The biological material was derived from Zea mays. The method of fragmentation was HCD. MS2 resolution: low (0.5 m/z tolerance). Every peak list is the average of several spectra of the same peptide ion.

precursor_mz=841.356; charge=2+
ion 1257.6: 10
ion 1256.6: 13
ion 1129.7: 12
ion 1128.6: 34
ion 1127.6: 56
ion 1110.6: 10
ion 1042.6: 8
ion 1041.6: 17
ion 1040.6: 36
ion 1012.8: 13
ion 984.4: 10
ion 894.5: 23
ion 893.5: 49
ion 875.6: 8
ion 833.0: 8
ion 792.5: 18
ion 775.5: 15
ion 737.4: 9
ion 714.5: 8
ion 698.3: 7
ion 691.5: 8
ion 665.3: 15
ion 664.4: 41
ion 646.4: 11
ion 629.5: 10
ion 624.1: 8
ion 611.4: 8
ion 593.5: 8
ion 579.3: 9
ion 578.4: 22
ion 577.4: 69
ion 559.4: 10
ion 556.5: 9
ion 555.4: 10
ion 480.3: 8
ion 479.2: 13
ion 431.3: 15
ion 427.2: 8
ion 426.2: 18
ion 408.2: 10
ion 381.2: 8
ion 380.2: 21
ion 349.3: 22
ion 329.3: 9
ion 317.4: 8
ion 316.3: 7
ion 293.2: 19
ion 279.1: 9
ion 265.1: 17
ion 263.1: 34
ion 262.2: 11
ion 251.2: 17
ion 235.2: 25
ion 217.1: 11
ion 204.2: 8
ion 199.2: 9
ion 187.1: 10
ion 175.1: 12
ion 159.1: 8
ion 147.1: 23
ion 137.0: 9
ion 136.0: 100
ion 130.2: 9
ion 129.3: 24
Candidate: FDYESFTQSPMSDK (confident)
Modifications: none
Elemental formula: C74H104N16O27S
Calculated monoisotopic mass: 1680.6978 Da
Matched intensity: 61%
Peak labels: 136.0 Y immonium, 147.1 y1, 235.2 a2, 262.2 y2, 263.1 b2, 349.3 y3, 408.2 b3-H2O, 426.2 b3, 480.3 y4, 555.4 b4, 577.4 y5, 578.4 y5 M+1, 646.4 y6-H2O, 664.4 y6, 665.3 y6 M+1, 792.5 y7, 893.5 y8, 894.5 y8 M+1, 1040.6 y9, 1041.6 y9 M+1, 1127.6 y10, 1128.6 y10 M+1, 1256.6 y11, 1257.6 y11 M+1